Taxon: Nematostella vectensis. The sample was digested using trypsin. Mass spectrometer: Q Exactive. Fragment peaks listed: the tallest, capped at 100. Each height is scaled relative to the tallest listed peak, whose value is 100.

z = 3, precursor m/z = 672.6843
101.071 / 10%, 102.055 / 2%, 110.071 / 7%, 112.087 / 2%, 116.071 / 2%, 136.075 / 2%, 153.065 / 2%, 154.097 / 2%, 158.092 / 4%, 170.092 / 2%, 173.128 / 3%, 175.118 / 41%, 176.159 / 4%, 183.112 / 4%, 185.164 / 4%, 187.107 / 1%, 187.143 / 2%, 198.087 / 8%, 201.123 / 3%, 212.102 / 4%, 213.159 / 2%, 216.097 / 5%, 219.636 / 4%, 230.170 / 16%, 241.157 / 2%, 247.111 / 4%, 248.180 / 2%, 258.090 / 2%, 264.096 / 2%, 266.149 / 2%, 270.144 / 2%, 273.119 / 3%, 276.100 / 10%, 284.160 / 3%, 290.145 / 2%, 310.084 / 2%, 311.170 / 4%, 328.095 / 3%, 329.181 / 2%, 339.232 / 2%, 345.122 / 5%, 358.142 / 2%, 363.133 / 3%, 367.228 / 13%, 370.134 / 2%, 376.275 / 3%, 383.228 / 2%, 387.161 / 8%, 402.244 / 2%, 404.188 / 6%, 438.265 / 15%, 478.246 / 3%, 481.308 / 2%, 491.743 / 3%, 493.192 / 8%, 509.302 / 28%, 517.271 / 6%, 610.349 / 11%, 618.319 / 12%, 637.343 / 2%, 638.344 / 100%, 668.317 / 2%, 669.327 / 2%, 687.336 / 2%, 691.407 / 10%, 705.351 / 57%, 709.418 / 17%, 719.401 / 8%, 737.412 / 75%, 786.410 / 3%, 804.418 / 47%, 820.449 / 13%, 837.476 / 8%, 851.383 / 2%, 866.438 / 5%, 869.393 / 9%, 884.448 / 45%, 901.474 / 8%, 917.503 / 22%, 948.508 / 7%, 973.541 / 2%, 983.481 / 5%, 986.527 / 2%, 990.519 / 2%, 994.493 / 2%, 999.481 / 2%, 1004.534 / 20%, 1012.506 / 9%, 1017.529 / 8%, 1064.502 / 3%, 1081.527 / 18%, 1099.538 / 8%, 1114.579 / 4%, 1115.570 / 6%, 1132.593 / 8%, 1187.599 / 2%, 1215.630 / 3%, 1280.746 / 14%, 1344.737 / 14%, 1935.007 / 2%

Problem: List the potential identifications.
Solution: (+229.16)-HAAEVM(+15.99)QSLVSTLNDR, probability 0.99

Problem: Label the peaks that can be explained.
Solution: y1 = 175.12; y2 = 290.15; y3 = 404.19; y4 = 517.27; y5 = 618.32; y6 = 705.35; y7 = 804.42; y8 = 917.50; y9 = 1004.53; y10 = 1132.59; b1 = 367.23; b2 = 438.27; b2++ = 219.64; b3 = 509.30; b4 = 638.34; b5 = 737.41; b6 = 884.45; b7 = 1012.51; b8 = 1099.54; y1-NH3 = 158.09; y2-NH3 = 273.12; y3-NH3 = 387.16; y6-H2O = 687.34; y7-H2O = 786.41; y9-H2O = 986.53; y10-H2O = 1114.58; y10-NH3 = 1115.57; y11-CH4SO = 1215.63; b5-H2O = 719.40; b6-CH4SO = 820.45; b6-H2O = 866.44; b7-CH4SO = 948.51; b7-H2O = 994.49; b8-H2O = 1081.53; a1 = 339.23; a3 = 481.31; a4 = 610.35; a5 = 709.42; int SL-CO = 173.13; int SL-H2O = 183.11; int LV-CO = 185.16; int VS = 187.11; int QS-H2O = 198.09; int SL = 201.12; int LV = 213.16; int QS = 216.10; int VM(+15.99) = 247.11; int M(+15.99)Q = 276.10; int QSL-H2O = 311.17; int QSL = 329.18; int M(+15.99)QS-H2O = 345.12; int M(+15.99)QS = 363.13; Imm-Q = 101.07; Imm-E = 102.06; Imm-H = 110.07; Imm-R-NH3 = 112.09; intact tag = 230.17

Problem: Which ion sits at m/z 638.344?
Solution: m/z 638.344 is b4: the first 4 residues (HAAE), charge 1+.

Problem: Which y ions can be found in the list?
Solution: y1, y2, y3, y4, y5, y6, y7, y8, y9 and y10.

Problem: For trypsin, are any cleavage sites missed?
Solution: It has none.

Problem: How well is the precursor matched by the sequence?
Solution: By calculation the m/z is 672.6842, which means an error of +0.1 ppm.